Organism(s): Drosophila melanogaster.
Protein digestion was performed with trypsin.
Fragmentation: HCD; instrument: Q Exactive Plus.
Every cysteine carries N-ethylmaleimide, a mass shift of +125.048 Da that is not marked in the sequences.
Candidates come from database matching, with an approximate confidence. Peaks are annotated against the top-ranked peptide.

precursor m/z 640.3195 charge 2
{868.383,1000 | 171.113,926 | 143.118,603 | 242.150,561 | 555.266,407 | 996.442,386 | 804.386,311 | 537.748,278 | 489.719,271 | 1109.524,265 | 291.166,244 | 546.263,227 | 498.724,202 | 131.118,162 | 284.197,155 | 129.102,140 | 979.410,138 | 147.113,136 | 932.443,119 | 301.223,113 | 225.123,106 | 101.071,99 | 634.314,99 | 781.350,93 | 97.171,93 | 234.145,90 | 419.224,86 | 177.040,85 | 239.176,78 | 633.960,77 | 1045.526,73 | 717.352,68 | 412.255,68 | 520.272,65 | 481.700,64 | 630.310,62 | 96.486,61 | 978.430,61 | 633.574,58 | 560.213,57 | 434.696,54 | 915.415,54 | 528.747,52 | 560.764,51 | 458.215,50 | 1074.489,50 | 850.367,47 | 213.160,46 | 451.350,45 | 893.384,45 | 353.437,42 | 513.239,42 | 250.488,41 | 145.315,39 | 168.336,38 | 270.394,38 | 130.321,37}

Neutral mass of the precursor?
The calculation (m/z − 1.00728) × 2 returns 1278.624 Da.

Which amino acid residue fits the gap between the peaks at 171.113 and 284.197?
The distance between the peaks is 113.084, which fits the residue mass of leucine or isoleucine (L/I), 113.084.

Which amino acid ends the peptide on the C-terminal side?
Lysine, written K.

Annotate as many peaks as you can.
101.071 (Q immonium), 129.102 (y1-H2O), 143.118 (a2), 147.113 (y1), 171.113 (b2), 213.160 (int VL), 234.145 (y2), 242.150 (int LQ), 284.197 (b3), 291.166 (y3), 412.255 (b4), 419.224 (y4), 434.696 (y8^2), 489.719 (y9-H2O^2), 498.724 (y9^2), 520.272 (y5), 546.263 (y10-H2O^2), 555.266 (y10^2), 634.314 (y6), 717.352 (y7-CH4SO), 781.350 (y7), 804.386 (y8-CH4SO), 850.367 (y8-H2O), 868.383 (y8), 932.443 (y9-CH4SO), 978.430 (y9-H2O), 979.410 (y9-NH3), 996.442 (y9), 1045.526 (y10-CH4SO), 1109.524 (y10)

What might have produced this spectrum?
AVLQSM[+15.9949]NTQGSK - almost certain

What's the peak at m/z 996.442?
That peak, m/z 996.442, is y9: the last 9 residues (QSMNTQGSK), charge 1+.